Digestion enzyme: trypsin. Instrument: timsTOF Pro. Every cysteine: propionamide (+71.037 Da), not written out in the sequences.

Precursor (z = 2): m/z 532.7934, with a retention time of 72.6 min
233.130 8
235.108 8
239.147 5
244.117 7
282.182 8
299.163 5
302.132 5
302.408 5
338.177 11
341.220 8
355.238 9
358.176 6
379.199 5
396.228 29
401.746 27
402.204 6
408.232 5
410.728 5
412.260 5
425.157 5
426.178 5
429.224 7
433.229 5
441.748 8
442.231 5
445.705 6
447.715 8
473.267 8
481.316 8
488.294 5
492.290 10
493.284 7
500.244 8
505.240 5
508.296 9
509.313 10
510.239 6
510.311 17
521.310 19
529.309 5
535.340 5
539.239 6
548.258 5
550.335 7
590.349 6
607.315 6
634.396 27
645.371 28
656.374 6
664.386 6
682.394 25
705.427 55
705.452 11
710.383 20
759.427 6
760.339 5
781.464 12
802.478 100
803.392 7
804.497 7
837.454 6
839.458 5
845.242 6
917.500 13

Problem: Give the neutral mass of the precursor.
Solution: 1063.572 Da, from (m/z − 1.00728) × 2.

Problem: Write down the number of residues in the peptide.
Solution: It contains 9 residues.

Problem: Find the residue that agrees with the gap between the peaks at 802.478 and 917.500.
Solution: The spacing of 115.022 matches aspartate (D), whose residue mass is 115.027.

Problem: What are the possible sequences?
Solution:
#1 FDPALNLFK [confident]

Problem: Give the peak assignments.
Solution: 235.108 -> a2; 282.182 -> int PAL; 341.220 -> int LNL; 401.746 -> y7++; 521.310 -> y4; 634.396 -> y5; 656.374 -> int PALNLF; 705.427 -> y6; 802.478 -> y7; 917.500 -> y8

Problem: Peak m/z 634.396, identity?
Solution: The identity of the m/z 634.396 peak is y5: the last 5 residues (LNLFK), charge 1+.

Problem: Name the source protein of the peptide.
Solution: Ubiquitin-protein ligase E3B (UBE3B, Q7Z3V4), residues 743 to 751.

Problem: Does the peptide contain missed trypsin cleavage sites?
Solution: Count: 0.